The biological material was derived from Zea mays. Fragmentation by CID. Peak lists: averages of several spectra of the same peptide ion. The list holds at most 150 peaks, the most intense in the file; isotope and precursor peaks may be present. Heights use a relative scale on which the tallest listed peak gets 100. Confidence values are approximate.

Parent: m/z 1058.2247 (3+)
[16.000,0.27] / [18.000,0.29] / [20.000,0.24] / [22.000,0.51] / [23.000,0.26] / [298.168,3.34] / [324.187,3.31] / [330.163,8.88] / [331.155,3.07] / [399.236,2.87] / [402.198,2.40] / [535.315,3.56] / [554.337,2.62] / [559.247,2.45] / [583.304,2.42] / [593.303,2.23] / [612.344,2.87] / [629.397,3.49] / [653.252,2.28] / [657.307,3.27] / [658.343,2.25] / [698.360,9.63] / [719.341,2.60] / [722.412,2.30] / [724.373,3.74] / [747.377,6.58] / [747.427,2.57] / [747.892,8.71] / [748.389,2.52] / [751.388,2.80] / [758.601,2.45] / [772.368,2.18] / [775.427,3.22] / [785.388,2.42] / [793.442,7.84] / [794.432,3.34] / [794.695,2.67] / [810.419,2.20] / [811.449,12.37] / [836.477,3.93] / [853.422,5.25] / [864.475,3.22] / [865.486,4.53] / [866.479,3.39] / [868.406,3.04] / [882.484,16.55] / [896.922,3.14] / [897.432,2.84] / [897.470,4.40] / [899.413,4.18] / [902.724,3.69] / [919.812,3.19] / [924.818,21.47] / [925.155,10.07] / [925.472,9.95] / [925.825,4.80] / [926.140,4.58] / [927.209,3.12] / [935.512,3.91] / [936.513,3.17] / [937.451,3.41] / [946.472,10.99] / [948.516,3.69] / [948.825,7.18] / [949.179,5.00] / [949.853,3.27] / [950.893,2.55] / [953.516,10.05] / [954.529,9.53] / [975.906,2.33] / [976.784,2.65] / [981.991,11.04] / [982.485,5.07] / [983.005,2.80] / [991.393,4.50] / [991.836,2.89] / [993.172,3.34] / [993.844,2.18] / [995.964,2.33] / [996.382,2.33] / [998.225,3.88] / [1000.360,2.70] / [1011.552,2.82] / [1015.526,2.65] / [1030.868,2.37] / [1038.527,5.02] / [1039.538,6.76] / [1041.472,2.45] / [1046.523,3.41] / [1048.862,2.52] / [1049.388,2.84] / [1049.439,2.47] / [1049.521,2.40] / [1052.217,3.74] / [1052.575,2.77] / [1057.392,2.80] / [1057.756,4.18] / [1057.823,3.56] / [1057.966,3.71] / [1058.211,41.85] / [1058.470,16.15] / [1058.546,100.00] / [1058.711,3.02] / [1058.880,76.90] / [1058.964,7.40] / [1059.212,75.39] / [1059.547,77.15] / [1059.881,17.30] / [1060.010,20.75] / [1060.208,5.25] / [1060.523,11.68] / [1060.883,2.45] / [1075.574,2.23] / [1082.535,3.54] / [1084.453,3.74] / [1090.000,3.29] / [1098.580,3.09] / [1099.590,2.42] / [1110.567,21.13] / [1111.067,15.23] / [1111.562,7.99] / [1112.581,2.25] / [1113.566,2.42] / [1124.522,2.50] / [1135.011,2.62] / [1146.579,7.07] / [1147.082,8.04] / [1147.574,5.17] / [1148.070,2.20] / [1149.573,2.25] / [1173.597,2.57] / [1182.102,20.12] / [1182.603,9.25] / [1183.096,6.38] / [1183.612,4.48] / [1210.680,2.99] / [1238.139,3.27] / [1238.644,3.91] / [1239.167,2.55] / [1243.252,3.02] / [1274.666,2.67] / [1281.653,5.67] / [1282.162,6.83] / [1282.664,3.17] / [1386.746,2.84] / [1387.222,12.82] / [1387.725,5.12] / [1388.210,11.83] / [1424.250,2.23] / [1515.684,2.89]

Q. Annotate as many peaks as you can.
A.
612.344,y5
1149.573,y10
747.377,y14^2
853.422,y16^2
896.922,y17^2
946.472,y18^2
981.991,y19^2
1038.527,y20^2
1110.567,y22^2
1238.139,y25^2
1281.653,y26^2
1386.746,y28^2
330.163,b3
698.360,b7
811.449,b8
882.484,b9
953.516,b10
1210.680,b13
298.168,y5-17^2
937.451,y18-18^2
593.303,b6-18
793.442,b8-18
864.475,b9-18
935.512,b10-18
1052.217,p-18^3
1058.211,p^3
794.432,b8-18 M+1
897.432,y17^2 M+1
936.513,b10-18 M+1
954.529,b10 M+1
982.485,y19^2 M+1
1058.546,p^3 M+1
1058.880,p^3 M+2
1059.212,p^3 M+3
1111.067,y22^2 M+1
1111.562,y22^2 M+2
1238.644,y25^2 M+1
1282.162,y26^2 M+1
1282.664,y26^2 M+2

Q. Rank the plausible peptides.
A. SLEAPLSLAAGSLAVSPDGSISAELSHPSRPR
Estimated confidence: confident

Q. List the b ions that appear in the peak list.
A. b3, b7, b8, b9, b10 and b13.

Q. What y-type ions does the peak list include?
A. y5, y10, y14, y16, y17, y18, y19, y20, y22, y25, y26 and y28.